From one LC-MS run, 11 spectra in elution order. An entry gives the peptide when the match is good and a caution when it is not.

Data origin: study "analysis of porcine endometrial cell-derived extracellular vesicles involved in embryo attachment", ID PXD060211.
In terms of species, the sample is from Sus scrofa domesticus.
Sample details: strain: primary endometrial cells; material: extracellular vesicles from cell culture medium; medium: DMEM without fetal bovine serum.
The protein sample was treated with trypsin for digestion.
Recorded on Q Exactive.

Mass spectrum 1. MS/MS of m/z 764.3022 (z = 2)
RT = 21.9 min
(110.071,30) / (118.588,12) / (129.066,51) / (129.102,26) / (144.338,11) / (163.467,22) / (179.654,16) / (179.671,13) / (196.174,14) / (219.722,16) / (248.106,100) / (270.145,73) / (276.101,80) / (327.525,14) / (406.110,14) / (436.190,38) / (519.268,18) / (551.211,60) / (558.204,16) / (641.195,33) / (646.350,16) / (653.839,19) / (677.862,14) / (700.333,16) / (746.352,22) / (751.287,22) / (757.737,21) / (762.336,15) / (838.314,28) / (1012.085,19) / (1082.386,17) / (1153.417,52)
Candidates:
1) TC[+71.0371]VADESAEN[+0.9840]C[+71.0371]DK (prob. 0.90)
What each peak is: a2 = 248.106, b2 = 276.101, y4 = 551.211, y10 = 1153.417, y3 = 436.190, y7 = 838.314, y1-H2O = 129.102, y6 = 751.287, y9 = 1082.386

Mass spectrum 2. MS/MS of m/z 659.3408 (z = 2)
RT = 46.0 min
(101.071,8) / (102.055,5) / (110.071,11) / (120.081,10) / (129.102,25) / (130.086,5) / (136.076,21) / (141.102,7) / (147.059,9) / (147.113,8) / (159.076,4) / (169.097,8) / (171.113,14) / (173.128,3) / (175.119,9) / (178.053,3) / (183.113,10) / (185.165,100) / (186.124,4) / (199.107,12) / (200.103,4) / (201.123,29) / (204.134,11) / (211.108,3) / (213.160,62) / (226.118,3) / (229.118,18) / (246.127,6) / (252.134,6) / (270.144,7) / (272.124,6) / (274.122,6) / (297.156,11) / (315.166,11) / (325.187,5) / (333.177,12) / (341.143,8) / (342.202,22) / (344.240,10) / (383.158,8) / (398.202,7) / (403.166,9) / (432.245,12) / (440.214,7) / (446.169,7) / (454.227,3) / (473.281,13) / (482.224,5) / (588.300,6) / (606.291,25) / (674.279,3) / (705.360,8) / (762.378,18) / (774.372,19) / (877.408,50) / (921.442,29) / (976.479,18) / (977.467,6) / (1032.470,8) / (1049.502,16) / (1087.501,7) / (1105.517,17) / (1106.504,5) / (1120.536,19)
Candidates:
1) IVEVN[+0.9840]GVC[+71.0371]VEGK (prob. 0.90)
What each peak is: a2 = 185.165, b2 = 213.160, y8 = 877.408, int. VE-CO = 201.123, y1-H2O = 129.102, y5 = 606.291, b3 = 342.202, int. VE = 229.118, y7 = 762.378, y9 = 976.479, y10 = 1105.517, y3 = 333.177, y4 = 432.245, y2 = 204.134, y3-H2O = 315.166, int. C[+71.0371]VE = 403.166, y6 = 705.360, y1 = 147.113, y10-H2O = 1087.501, int. N[+0.9840]GVC[+71.0371] = 446.169, int. VC[+71.0371] = 274.122, int. VC[+71.0371]-CO = 246.127, int. VN[+0.9840]G = 272.124, y1-NH3 = 130.086, immonium E = 102.055, y2-H2O = 186.124, int. VE-H2O = 211.108

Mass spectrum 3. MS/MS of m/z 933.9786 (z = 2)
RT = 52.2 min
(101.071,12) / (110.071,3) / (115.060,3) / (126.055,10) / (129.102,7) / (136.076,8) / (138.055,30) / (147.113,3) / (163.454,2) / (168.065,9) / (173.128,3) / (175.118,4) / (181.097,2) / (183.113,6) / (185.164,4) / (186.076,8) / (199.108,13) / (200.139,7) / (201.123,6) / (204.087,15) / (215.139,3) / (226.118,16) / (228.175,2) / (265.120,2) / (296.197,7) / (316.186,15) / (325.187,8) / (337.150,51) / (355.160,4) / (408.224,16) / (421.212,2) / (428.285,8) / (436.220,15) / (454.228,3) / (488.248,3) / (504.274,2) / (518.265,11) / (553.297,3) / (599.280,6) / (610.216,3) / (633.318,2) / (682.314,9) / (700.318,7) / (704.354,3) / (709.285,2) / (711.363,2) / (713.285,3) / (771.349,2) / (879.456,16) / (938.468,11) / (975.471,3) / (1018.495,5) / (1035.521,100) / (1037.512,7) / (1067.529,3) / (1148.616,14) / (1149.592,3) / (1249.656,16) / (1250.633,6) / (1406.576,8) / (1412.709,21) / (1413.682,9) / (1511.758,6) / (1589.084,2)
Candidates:
1) EPQVYTLPPHAEELSR selected as M+1 (prob. 0.99)
Order taken from the database: E1-Q3, P9-H10, E13-S15
What each peak is: y9 = 1035.521, b3-H2O = 337.150, y12 = 1412.709, y11 = 1249.656, int. PQ = 226.118, b4-H2O = 436.220, y10 = 1148.616, a2 = 199.108, immonium Q = 101.071, y8 = 938.468, y9++ = 518.265, immonium Y = 136.076, int. PQV = 325.187, b6-H2O = 700.318, int. LS = 201.123, int. LS-H2O = 183.113, b5-H2O = 599.280, y13 = 1511.758, y9-NH3 = 1018.495, b3 = 355.160, y1 = 175.118, b4 = 454.228, int. LS-CO = 173.128, int. TL = 215.139, immonium H = 110.071, int. PQVY = 488.248, y6 = 704.354, y4 = 504.274, int. YT = 265.120, y5 = 633.318

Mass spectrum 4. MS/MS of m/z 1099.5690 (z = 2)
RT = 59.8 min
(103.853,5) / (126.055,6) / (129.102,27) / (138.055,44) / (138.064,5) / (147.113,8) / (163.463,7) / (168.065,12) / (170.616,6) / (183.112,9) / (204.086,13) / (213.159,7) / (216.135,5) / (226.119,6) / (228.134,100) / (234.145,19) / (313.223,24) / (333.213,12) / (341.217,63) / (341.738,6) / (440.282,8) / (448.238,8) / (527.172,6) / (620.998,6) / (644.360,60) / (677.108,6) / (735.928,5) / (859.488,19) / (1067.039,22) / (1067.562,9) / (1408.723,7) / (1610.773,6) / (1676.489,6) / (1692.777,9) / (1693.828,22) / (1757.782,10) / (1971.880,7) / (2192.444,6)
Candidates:
1) GAVLVSDM(+15.99)SSNFLSKPVDVSK selected as M+2 (prob. 0.80)
2) GAVLVSDM(+15.99)SSN(+0.98)FLSKPVDVSK selected as M+1 (prob. 0.05)
What each peak is under the best match: b3 = 228.134, b4 = 341.217, y6 = 644.360, y1-H2O = 129.102, a4 = 313.223, y2 = 234.145, y8 = 859.488, y3 = 333.213, b5 = 440.282, y4 = 448.238, y1 = 147.113, int. VL = 213.159, y2-H2O = 216.135

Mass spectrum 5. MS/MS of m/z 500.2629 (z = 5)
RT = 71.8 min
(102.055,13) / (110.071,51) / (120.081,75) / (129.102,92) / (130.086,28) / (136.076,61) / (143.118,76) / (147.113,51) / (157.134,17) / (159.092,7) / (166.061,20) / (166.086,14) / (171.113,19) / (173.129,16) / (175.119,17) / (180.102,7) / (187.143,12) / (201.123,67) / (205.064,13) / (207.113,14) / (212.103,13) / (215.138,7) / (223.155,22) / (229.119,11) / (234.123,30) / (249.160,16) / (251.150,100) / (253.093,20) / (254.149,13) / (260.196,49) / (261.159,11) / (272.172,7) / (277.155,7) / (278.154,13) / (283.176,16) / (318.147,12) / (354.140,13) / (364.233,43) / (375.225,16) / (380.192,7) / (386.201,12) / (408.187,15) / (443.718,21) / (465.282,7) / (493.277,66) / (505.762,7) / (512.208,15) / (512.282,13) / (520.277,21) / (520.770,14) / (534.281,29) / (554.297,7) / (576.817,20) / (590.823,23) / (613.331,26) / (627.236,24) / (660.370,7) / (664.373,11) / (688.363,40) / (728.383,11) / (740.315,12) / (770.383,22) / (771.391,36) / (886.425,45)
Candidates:
1) LHLEPGKEYLIM(+15.99)GLDGTTHDLK selected as M+1 (prob. 0.99)
Order taken from the database: L1-H2, P5-Y9, I11-L14, G16-T17
What each peak is: b2 = 251.150, y1-H2O = 129.102, int. GL-CO = 143.118, int. LD-CO = 201.123, b4 = 493.277, immonium Y = 136.076, y1 = 147.113, immonium H = 110.071, y2 = 260.196, y8 = 886.425, b3 = 364.233, int. PGKEYL = 688.363, y7 = 771.391, b9++ = 534.281, y1-NH3 = 130.086, y5 = 613.331, b10++ = 590.823, a2 = 223.155, y8++ = 443.718, int. HD = 253.093, int. GL = 171.113, int. PGK = 283.176, y3 = 375.225, int. YL-CO = 249.160, y4 = 512.282, immonium E = 102.055, int. M(+15.99)G = 205.064, int. THD = 354.140, int. IM(+15.99)G = 318.147, y7++ = 386.201, int. LD = 229.119, int. YL = 277.155, a4 = 465.282, int. HLE = 380.192

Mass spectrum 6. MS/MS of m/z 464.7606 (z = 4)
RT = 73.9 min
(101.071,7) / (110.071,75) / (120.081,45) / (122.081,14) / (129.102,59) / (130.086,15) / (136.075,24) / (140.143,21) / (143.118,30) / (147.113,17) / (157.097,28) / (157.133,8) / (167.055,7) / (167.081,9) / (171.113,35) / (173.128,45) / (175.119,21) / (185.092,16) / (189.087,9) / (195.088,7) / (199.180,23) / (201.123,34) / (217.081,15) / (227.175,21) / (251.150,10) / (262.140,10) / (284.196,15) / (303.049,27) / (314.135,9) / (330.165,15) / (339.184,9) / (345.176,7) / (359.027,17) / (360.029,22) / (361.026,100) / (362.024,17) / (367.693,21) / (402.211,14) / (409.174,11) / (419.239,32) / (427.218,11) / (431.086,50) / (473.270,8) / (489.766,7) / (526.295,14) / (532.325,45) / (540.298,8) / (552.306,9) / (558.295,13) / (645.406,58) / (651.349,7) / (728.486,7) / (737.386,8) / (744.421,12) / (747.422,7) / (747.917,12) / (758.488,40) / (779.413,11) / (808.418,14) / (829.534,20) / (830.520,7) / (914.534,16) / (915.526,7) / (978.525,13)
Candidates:
1) ISPSELLHGIASLKM(+15.99)DK selected as M+1 (prob. 0.99)
Order taken from the database: I1-S2, S4-L7, G9-I10, S12-K14
What each peak is: immonium H = 110.071, y1-H2O = 129.102, a2 = 173.128, b2 = 201.123, y1 = 147.113, y9-CH4SO = 914.534, int. SEL = 330.165, y1-NH3 = 130.086, y7 = 808.418, y10-CH4SO++ = 526.295, y9 = 978.525, y10++ = 558.295, y14-CH4SO++ isotope = 747.917, y7-CH4SO = 744.421, int. PSEL = 427.218, y14++ = 779.413, y3 = 409.174, y2 = 262.140, int. PSE = 314.135, y15+++ = 552.306, y6 = 737.386, y4-CH4SO = 473.270, int. PSELL = 540.298, y3-CH4SO = 345.176, y14-CH4SO++ = 747.422, y9++ = 489.766

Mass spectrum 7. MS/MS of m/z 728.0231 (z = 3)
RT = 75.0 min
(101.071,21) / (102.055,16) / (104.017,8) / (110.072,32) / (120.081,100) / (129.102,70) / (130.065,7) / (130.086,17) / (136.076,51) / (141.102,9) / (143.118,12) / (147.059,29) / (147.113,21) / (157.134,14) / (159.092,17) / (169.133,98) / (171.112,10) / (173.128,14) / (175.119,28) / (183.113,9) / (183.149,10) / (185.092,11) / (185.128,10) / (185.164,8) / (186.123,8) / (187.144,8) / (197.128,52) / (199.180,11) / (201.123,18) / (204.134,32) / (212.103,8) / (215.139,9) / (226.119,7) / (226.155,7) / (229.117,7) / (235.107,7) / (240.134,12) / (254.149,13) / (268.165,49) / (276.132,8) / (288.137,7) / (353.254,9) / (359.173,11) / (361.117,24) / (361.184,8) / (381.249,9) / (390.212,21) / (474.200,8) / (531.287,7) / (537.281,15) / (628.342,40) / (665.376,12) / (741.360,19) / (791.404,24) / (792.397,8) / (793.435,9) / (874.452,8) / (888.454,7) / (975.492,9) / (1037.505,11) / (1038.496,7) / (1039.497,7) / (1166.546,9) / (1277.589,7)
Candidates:
1) PVALC[+71.0371]ADFQEDEQKFWGK (prob. 0.90)
What each peak is: immonium F = 120.081, a2 = 169.133, y1-H2O = 129.102, b2 = 197.128, b3 = 268.165, y2 = 204.134, int. C[+71.0371]AD = 361.117, y1 = 147.113, y3 = 390.212, immonium Q = 101.071, b7 = 741.360, immonium W = 159.092, y1-NH3 = 130.086, immonium E = 102.055, y4 = 537.281, int. AL-CO = 157.134, int. VA-CO = 143.118, y5 = 665.376, int. ALC[+71.0371] = 359.173, y8 = 1037.505, int. AL = 185.128, int. VA = 171.112, y9 = 1166.546, a4 = 353.254, b4 = 381.249, y6 = 793.435, int. FQ = 276.132, int. LC[+71.0371]AD = 474.200, y2-H2O = 186.123, y10-NH3 = 1277.589, int. LC[+71.0371] = 288.137

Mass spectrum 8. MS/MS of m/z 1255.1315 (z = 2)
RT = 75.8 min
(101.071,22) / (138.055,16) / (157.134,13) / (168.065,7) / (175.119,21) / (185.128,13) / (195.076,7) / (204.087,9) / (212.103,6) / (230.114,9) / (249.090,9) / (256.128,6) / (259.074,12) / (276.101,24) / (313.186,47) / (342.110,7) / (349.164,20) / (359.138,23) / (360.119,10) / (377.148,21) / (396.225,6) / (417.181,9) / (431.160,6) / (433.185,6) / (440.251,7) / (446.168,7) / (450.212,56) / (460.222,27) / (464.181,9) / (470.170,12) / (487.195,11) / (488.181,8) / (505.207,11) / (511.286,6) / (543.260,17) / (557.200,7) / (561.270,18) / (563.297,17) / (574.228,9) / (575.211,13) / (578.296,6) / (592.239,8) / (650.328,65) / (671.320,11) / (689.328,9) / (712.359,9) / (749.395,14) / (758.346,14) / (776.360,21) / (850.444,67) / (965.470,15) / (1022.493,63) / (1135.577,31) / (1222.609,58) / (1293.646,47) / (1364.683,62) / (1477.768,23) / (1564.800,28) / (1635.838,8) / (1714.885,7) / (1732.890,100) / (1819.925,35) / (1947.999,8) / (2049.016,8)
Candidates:
1) AIQM[+15.9949]TQSPASLAASLGDTVSITC[+71.0371]R selected as M+1 (prob. 0.90)
What each peak is: y17 = 1732.890, y7 = 850.444, y5 = 650.328, y9 = 1022.493, y13 = 1364.683, y11 = 1222.609, y3 = 450.212, y12 = 1293.646, b3 = 313.186, y18 = 1819.925, y10 = 1135.577, y15 = 1564.800, b4 = 460.222, int. QM[+15.9949] = 276.101, y14 = 1477.768, int. QM[+15.9949]T-H2O = 359.138, immonium Q = 101.071, int. QM[+15.9949]T = 377.148, y1 = 175.119, b7 = 776.360, y2 = 349.164, b5 = 561.270, b5-H2O = 543.260, y4 = 563.297, y8 = 965.470, y6 = 749.395, b7-H2O = 758.346, a2 = 157.134, b2 = 185.128, b6-H2O = 671.320, int. QM[+15.9949]TQ = 505.207, int. TQ = 230.114, b7-CH4SO = 712.359, int. M[+15.9949]T = 249.090, b6 = 689.328, int. M[+15.9949]TQS = 464.181, y20 = 2049.016, y16 = 1635.838, y17-H2O = 1714.885, int. PASLA = 440.251, int. TQ-H2O = 212.103, int. SPA = 256.128, y3-NH3 = 433.185, int. PASLAA = 511.286, b4-CH4SO = 396.225

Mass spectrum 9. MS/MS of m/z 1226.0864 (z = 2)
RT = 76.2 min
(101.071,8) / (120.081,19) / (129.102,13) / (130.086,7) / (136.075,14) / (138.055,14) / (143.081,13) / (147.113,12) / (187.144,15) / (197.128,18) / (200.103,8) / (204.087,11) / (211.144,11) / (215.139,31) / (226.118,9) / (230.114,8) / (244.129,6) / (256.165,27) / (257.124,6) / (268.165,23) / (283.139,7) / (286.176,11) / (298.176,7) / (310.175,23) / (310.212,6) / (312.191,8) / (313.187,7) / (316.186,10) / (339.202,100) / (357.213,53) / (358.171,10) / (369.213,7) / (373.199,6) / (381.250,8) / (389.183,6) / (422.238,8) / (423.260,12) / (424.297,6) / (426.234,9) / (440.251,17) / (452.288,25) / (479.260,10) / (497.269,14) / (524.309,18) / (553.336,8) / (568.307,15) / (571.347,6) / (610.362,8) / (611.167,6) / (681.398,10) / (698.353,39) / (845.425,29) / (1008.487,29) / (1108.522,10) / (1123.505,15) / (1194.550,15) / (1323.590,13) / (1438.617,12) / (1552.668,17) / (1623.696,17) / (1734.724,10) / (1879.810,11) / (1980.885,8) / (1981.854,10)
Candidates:
1) AALTITGAQANDEADYFC[+71.0371]TLYK selected as M+1 (prob. 0.90)
What each peak is: b4-H2O = 339.202, b4 = 357.213, y5 = 698.353, int. LT = 215.139, y7 = 1008.487, y6 = 845.425, b3 = 256.165, b5-H2O = 452.288, int. ALT-H2O = 268.165, y2 = 310.175, immonium F = 120.081, int. LT-H2O = 197.128, y4 = 524.309, y13 = 1623.696, y12 = 1552.668, int. LT-CO = 187.144, y9 = 1194.550, y8 = 1123.505, immonium Y = 136.075, b2 = 143.081, y1-H2O = 129.102, y10 = 1323.590, y3 = 423.260, y1 = 147.113, y11 = 1438.617, y16 = 1879.810, int. ALT = 286.176, int. TIT = 316.186, b8-H2O = 681.398, y14-NH3 = 1734.724, int. TGAQ = 358.171, int. AQ = 200.103, y17 = 1980.885, immonium Q = 101.071, b6-H2O = 553.336, int. TGA = 230.114, b7-H2O = 610.362, int. TIT-H2O = 298.176, y1-NH3 = 130.086, b6 = 571.347, int. GAQ = 257.124, int. C[+71.0371]TL = 389.183

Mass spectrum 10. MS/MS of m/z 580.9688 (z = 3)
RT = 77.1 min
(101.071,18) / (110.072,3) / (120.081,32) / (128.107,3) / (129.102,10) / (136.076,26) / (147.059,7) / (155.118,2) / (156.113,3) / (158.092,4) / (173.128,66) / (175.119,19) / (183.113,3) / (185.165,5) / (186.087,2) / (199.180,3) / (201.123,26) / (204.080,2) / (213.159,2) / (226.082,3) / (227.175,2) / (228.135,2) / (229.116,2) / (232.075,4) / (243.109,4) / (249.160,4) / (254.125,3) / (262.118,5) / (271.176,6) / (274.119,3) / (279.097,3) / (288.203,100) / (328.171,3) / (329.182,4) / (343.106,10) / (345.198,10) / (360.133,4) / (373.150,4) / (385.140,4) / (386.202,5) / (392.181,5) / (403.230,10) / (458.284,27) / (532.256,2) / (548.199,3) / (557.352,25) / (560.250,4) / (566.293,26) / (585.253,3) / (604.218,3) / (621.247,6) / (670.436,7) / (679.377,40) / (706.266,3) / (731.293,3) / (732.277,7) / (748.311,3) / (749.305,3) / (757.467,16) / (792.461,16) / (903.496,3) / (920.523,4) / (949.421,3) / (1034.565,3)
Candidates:
1) TVQGC[+71.0371]FNQLLYDIR (prob. 0.90)
What each peak is: y2 = 288.203, a2 = 173.128, y5 = 679.377, immonium F = 120.081, y4 = 566.293, immonium Y = 136.076, b2 = 201.123, y1 = 175.119, immonium Q = 101.071, y6 = 792.461, y3 = 403.230, y2-NH3 = 271.176, int. FN = 262.118, int. LYD = 392.181, b4 = 386.202, b3 = 329.182, int. QGC[+71.0371] = 360.133, y7 = 920.523, b5 = 560.250, y1-NH3 = 158.092, int. NQ = 243.109, int. GC[+71.0371] = 232.075, y7-NH3 = 903.496, int. LL-CO = 199.180, b2-H2O = 183.113, y8 = 1034.565, b8 = 949.421, int. YD = 279.097, int. LL = 227.175, int. QG = 186.087, int. VQ = 228.135, int. DI = 229.116, a5 = 532.256, int. GC[+71.0371]-CO = 204.080

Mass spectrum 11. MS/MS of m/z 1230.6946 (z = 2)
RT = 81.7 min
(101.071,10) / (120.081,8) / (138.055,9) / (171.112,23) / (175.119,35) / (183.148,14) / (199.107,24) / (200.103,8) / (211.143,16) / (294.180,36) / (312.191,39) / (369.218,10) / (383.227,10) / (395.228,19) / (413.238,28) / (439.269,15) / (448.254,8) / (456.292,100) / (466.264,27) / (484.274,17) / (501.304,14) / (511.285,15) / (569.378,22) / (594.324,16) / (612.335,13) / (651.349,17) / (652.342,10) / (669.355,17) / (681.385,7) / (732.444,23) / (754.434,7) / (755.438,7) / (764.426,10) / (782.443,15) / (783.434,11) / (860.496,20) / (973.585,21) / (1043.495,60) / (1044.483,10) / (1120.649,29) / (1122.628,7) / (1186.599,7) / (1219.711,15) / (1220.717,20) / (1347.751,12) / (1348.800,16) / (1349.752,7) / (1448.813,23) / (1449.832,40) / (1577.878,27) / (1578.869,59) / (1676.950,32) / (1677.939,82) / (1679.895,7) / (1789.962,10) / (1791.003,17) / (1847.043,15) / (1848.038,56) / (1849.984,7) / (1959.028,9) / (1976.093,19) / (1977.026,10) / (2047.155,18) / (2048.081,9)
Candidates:
1) TPLTAQGIVETQ(+0.98)VFLQYLPAIR selected as M+1 (prob. 0.85)
2) TPLTAQGIVETQVFLQYLPAIR selected as M+2 (prob. 0.05)
Order taken from the database: T1-P2, T11-Q12, P19-I21
What each peak is under the best match: y4 = 456.292, y14 = 1677.939, y13 = 1578.869, y16 = 1848.038, y12 = 1449.832, b3 = 312.191, b3-H2O = 294.180, y1 = 175.119, y9 = 1120.649, b4 = 413.238, b5-H2O = 466.264, b2 = 199.107, a2 = 171.112, y6 = 732.444, y5 = 569.378, y8 = 973.585, y10 isotope = 1220.717, y7 = 860.496, b4-H2O = 395.228, y17 = 1976.093, y18 = 2047.155, b7 = 669.355, y15 = 1791.003, b5 = 484.274, b7-H2O = 651.349, int. PL = 211.143, b6-H2O = 594.324, y10 = 1219.711, b8 = 782.443, int. PLTAQ = 511.285, y4-NH3 = 439.269, int. PL-CO = 183.148, b6 = 612.335, int. PLTA = 383.227, immonium Q = 101.071, b8-H2O = 764.426, y17-NH3 = 1959.028, int. AQ = 200.103, immonium F = 120.081, y20-NH3++ = 1122.628